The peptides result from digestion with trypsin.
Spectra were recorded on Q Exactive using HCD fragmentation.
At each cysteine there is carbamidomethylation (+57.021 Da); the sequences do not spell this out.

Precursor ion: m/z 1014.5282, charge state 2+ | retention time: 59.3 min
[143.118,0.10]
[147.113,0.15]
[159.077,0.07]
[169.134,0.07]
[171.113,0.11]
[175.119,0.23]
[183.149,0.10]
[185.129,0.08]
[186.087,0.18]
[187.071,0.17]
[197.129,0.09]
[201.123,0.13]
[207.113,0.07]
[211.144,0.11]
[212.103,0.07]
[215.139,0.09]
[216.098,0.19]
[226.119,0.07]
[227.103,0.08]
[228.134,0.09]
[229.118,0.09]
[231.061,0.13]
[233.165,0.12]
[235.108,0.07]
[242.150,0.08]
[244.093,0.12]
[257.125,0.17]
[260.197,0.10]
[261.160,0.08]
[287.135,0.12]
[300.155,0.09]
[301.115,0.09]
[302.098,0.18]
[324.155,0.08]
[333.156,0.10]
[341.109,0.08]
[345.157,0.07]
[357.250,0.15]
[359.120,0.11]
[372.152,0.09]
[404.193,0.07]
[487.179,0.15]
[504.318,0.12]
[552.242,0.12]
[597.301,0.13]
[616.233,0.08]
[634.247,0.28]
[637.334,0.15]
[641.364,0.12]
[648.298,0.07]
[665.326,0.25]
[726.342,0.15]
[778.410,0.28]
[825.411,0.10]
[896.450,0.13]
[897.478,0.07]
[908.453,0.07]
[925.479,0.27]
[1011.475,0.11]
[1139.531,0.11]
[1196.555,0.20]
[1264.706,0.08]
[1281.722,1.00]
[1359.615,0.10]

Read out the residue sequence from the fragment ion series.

Precursor m/z 1014.5282, charge 2+, neutral mass 2027.042 Da.

y series, read from the C-terminus, starting from water plus a proton (19.018):
y1 147.113: +128.095 = K
y2 260.197: +113.084 = L/I
y3 357.250: +97.053 = P
y4 504.318: +147.068 = F
y 1281.722: +777.404 = a gap of unknown composition
MH+ exceeds the last y ion by 746.33, corresponding to a gap of unknown composition

b ions: N-terminus first, starting mass one proton (1.007):
b2 231.061: +230.054 = tentatively D + D
b3 302.098: +71.037 = A
b4 359.120: +57.022 = G
b5 487.179: +128.059 = Q
b6 634.247: +147.068 = F

b 634.247 plus y 1281.722 differs from the neutral mass plus two protons by 113.09 = L/I

From these steps alone: (230.054 Da)AGQFL(777.404 Da)FPLK. I and L are not distinguished.

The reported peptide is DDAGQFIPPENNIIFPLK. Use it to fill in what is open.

230.054: DD, 230.054 by calculation
777.404: PPENNII, 777.402 by calculation
Peptide mass: 2027.036 Da (calculated).

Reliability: 0.99
Ion assignments: y1+ (147.113); b2+ (231.061); internal-DAG (244.093); internal-AGQ (257.125); y2+ (260.197); b3+ (302.098); internal-PPE (324.155); internal-GQF (333.156); b4-H2O+ (341.109); y3+ (357.250); b4+ (359.120); internal-DAGQ (372.152); internal-AGQF (404.193); b5+ (487.179); y4+ (504.318); internal-PPENN (552.242); b6-H2O+ (616.233); b6+ (634.247); y11++ (641.364); internal-PPENNI (665.326); y11-NH3+ (1264.706); y11+ (1281.722)